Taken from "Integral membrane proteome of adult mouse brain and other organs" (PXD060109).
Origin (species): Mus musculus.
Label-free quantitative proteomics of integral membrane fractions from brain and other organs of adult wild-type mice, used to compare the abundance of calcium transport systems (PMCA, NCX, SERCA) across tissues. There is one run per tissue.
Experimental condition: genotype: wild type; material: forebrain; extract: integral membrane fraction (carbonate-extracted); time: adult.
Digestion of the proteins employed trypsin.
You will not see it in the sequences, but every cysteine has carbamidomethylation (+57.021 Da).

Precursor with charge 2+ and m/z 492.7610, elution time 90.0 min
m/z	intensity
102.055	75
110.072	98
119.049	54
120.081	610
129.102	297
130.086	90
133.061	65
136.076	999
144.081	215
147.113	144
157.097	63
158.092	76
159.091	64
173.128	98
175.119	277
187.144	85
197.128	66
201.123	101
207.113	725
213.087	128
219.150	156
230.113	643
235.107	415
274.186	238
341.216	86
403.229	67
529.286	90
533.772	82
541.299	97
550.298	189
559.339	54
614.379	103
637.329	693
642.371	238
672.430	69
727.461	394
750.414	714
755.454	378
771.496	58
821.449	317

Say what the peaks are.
{"175.119": "y(1)", "274.186": "y(2)", "403.229": "y(3)", "550.298": "y(4)", "637.329": "y(5)", "750.414": "y(6)", "821.449": "y(7)", "235.107": "b(2)", "158.092": "y(1)-NH3", "207.113": "a(2)", "173.128": "LS-CO internal", "201.123": "LS internal", "102.055": "immonium E", "120.081": "immonium F", "136.076": "immonium Y"}

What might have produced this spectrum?
YALSFEVR
Conf.: almost certain, 99%

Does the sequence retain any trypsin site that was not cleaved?
No, none.

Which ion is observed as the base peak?
The m/z 136.076 peak is immonium Y, meaning the immonium ion of tyrosine.